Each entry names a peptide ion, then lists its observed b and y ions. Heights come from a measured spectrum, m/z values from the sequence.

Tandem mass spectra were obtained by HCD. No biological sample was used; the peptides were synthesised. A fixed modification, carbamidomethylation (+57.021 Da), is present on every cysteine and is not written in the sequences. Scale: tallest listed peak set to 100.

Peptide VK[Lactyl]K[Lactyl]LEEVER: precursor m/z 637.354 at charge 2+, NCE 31
175.12; 21 "y1"
300.19; 53 "b2"
304.16; 11 "y2"
403.23; 10 "y3"
487.76; 4 "y7²⁺"
500.31; 20 "b3"
532.27; 17 "y4"
550.30; 1 "b8²⁺"
587.82; 38 "y8²⁺"
613.39; 1 "b4"
661.32; 33 "y5"
742.43; 1 "b5"
774.40; 63 "y6"
871.48; 1 "b6"
970.55; 1 "b7"
974.52; 100 "y7"
1174.63; 19 "y8"

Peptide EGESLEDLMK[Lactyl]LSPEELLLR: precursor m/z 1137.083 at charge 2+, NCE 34
175.12; 87 "y1"
514.37; 20 "y4"
869.51; 65 "y7"
956.54; 100 "y8"
1069.63; 75 "y9"
1269.74; 74 "y10"
1400.78; 46 "y11"
1513.87; 30 "y12"
1757.94; 22 "y14"

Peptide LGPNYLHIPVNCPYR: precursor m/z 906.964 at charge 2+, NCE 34
175.12; 6 "y1"
268.17; 1 "b3"
382.21; 2 "b4"
435.24; 4 "y3"
545.27; 6 "b5"
578.29; 1 "y9²⁺"
595.27; 3 "y4"
658.36; 4 "b6"
709.31; 3 "y5"
795.41; 24 "b7"
808.38; 1 "y6"
821.91; 4 "y13²⁺"
850.42; 5 "y14²⁺"
905.43; 100 "y7"
908.50; 13 "b8"
1018.51; 28 "y8"
1155.57; 48 "y9"
1268.66; 17 "y10"
1431.72; 6 "y11"
1545.76; 3 "y12"

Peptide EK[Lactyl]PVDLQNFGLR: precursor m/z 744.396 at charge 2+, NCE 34
175.12; 11 "y1"
288.20; 2 "y2"
330.17; 15 "b2"
345.22; 4 "y3"
492.29; 4 "y4"
579.82; 11 "y10²⁺"
606.34; 6 "y5"
734.39; 10 "y6"
847.48; 21 "y7"
962.51; 32 "y8"
996.50; 1 "b8"
1061.57; 10 "y9"
1158.63; 100 "y10"

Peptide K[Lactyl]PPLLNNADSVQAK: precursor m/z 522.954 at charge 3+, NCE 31
147.11; 54 "y1"
218.15; 35 "y2"
223.14; 35 "y4²⁺"
298.18; 53 "b2"
395.23; 12 "b3"
445.28; 41 "y4"
508.31; 100 "b4"
518.28; 17 "b9²⁺"
532.31; 18 "y5"
621.40; 16 "b5"
635.34; 18 "y12²⁺"
647.34; 100 "y6"
735.44; 21 "b6"
832.42; 3 "y8"
849.48; 13 "b7"
1035.55; 10 "b9"
1269.68; 6 "y12"

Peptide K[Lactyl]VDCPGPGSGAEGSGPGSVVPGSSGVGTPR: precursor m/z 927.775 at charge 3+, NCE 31
175.12; 9 "y1"
272.17; 6 "y2"
300.19; 6 "b2"
373.22; 3 "y3"
415.22; 4 "b3"
430.24; 6 "y4"
457.74; 28 "y10²⁺"
507.27; 4 "y11²⁺"
529.31; 1 "y5"
586.33; 2 "y6"
673.36; 4 "y7"
677.36; 2 "y15²⁺"
705.87; 1 "y16²⁺"
729.32; 1 "b6"
760.39; 1 "y8"
817.42; 7 "y9"
883.40; 7 "b8"
884.89; 1 "b19²⁺"
914.47; 100 "y10"
970.43; 1 "b9"
1013.54; 24 "y11"
1027.00; 1 "y24²⁺"
1027.45; 2 "b10"
1104.04; 1 "y26²⁺"
1112.61; 6 "y12"
1127.01; 4 "b25²⁺"
1199.64; 1 "y13"
1205.05; 6 "b27²⁺"
1227.53; 1 "b12"
1241.57; 1 "y28²⁺"
1255.58; 8 "b28²⁺"
1256.66; 4 "y14"
1284.55; 5 "b13"
1304.10; 2 "b29²⁺"
1353.71; 4 "y15"
1410.73; 1 "y16"
1428.61; 3 "b15"
1554.79; 1 "y18"
1683.83; 1 "y19"

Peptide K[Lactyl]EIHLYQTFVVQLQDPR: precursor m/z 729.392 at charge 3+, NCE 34
175.12; 22 "y1"
272.17; 100 "y2"
330.17; 12 "b2"
387.20; 3 "y3"
443.25; 6 "b3"
492.76; 5 "b7²⁺"
515.26; 8 "y4"
543.28; 7 "b8²⁺"
580.31; 5 "b4"
628.34; 17 "y5"
693.39; 10 "b5"
756.40; 18 "y6"
855.47; 22 "y7"
856.46; 18 "b6"
954.54; 11 "y8"
984.51; 8 "b7"
1085.56; 10 "b8"
1232.63; 8 "b9"
1331.70; 10 "b10"
1430.77; 3 "b11"

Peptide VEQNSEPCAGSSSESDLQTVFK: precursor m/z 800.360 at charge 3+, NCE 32
147.11; 53 "y1"
197.13; 2 "y3²⁺"
229.12; 53 "b2"
294.18; 100 "y2"
357.18; 46 "b3"
393.25; 32 "y3"
469.25; 3 "y8²⁺"
471.22; 22 "b4"
494.30; 45 "y4"
558.25; 28 "b5"
620.81; 3 "y11²⁺"
622.36; 37 "y5"
687.29; 74 "b6"
728.35; 3 "y14²⁺"
735.44; 44 "y6"
784.35; 6 "b7"
808.37; 4 "y15²⁺"
850.47; 25 "y7"
856.89; 37 "y16²⁺"
921.41; 1 "y17²⁺"
937.50; 77 "y8"
944.38; 1 "b8"
1015.41; 7 "b9"
1066.54; 57 "y9"
1072.44; 4 "b10"
1153.57; 47 "y10"
1159.47; 4 "b11"
1240.61; 30 "y11"
1246.50; 3 "b12"
1327.64; 12 "y12"
1384.66; 13 "y13"
1455.70; 18 "y14"
1615.73; 3 "y15"
1712.78; 3 "y16"

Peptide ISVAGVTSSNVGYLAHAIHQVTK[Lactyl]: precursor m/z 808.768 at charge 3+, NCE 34
110.07; 13 "y1²⁺"
201.12; 90 "b2"
219.13; 44 "y1"
300.19; 38 "b3"
320.18; 100 "y2"
371.23; 15 "b4"
419.25; 16 "y3"
428.25; 15 "b5"
527.32; 7 "b6"
547.31; 20 "y4"
684.37; 65 "y5"
705.38; 8 "y12²⁺"
754.91; 6 "y13²⁺"
797.45; 15 "y6"
855.45; 14 "y15²⁺"
868.49; 28 "y7"
898.97; 23 "y16²⁺"
949.49; 39 "y17²⁺"
999.03; 6 "y18²⁺"
1005.55; 70 "y8"
1027.54; 23 "y19²⁺"
1063.06; 19 "y20²⁺"
1076.58; 51 "y9"
1189.67; 46 "y10"
1352.73; 24 "y11"
1409.75; 94 "y12"
1508.82; 15 "y13"
1622.86; 11 "y14"
1709.90; 11 "y15"
1796.93; 6 "y16"

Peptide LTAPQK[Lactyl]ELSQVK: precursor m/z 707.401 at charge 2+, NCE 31
147.11; 23 "y1"
215.14; 12 "b2"
246.18; 8 "y2"
286.18; 1 "b3"
374.24; 2 "y3"
452.26; 3 "y7²⁺"
461.27; 13 "y4"
477.27; 3 "b8²⁺"
511.29; 2 "b5"
516.29; 5 "y8²⁺"
564.82; 100 "y9²⁺"
574.36; 5 "y5"
584.81; 1 "b10²⁺"
600.34; 21 "y10²⁺"
703.40; 15 "y6"
840.45; 1 "b7"
903.51; 17 "y7"
1031.57; 4 "y8"
1040.56; 5 "b9"
1128.63; 32 "y9"
1199.66; 9 "y10"
1300.71; 1 "y11"

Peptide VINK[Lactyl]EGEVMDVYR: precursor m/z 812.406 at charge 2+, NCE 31
175.12; 21 "y1"
213.16; 49 "b2"
327.20; 21 "b3"
338.18; 20 "y2"
391.70; 1 "y6²⁺"
437.25; 30 "y3"
471.25; 1 "b8²⁺"
527.32; 20 "b4"
536.77; 1 "b9²⁺"
552.28; 16 "y4"
649.31; 9 "y10²⁺"
656.36; 4 "b5"
683.32; 31 "y5"
706.33; 2 "y11²⁺"
725.35; 2 "b12²⁺"
762.87; 2 "y12²⁺"
782.39; 32 "y6"
842.43; 2 "b7"
911.43; 13 "y7"
941.49; 1 "b8"
968.45; 100 "y8"
1097.49; 79 "y9"
1187.56; 1 "b10"
1297.61; 21 "y10"
1411.65; 22 "y11"
1449.69; 1 "b12"